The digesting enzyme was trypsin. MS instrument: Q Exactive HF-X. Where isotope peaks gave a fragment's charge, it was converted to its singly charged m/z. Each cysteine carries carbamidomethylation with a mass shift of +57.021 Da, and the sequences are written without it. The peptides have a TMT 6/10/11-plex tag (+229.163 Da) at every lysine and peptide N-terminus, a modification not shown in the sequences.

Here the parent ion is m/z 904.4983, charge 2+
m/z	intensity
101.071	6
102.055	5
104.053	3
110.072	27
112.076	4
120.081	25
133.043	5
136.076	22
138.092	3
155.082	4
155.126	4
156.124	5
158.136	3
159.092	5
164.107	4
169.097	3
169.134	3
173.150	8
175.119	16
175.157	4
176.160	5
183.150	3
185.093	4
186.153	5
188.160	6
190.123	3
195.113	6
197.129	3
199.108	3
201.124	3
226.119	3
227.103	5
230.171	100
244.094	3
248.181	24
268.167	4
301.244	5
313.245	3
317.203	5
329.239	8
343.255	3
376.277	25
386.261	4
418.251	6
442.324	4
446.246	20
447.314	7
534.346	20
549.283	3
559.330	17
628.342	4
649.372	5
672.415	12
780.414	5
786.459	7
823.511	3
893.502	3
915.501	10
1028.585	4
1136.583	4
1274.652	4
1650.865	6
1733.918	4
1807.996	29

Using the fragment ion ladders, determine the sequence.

The neutral mass calculated from the precursor m/z 904.4983 and charge 2+ is 1806.982 Da.

y ions: C-terminus first, starting mass water plus a proton (19.018):
y1 376.277: +357.259 = K(+229.16)
y2 447.314: +71.037 = A
y3 534.346: +87.032 = S
y4 649.372: +115.026 = D
y5 780.414: +131.042 = M
y6 893.502: +113.088 = L/I
y8 1136.583: +243.081 = a gap that fits D + Q, or E + N, or G + W (order open)
From the last y ion up to MH+: 671.41 = an open gap

b ions: N-terminus first, starting mass one proton (1.007):
b1 317.203: +316.196 = S with the terminal +229.16
b2 446.246: +129.043 = E
b3 559.330: +113.084 = L/I
b4 672.415: +113.085 = L/I
b5 786.459: +114.044 = N
b6 915.501: +129.042 = E
b7 1028.585: +113.084 = L/I
b9 1274.652: +246.067 = a gap that fits D + M (order open)
Remaining mass between the last b ion and MH+ - H2O: 515.33 = an open gap

Peptide matched to the spectrum: SELLNELMDSAK, computed mass 1806.980 Da. The steps do not tell L from I, so the letters chosen there are not shown by the ladders.

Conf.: very strong, 99%
Peak assignments: Imm-E = 102.055; Imm-M = 104.053; cleaved tag = 230.171; b1+ = 317.203; y1+ = 376.277; a2+ = 418.251; b2+ = 446.246; y2+ = 447.314; y3+ = 534.346; b3+ = 559.330; y4+ = 649.372; b4+ = 672.415; y5+ = 780.414; b5+ = 786.459; y6+ = 893.502; b6+ = 915.501; b7+ = 1028.585; y8+ = 1136.583; b9+ = 1274.652; prec+ = 1807.996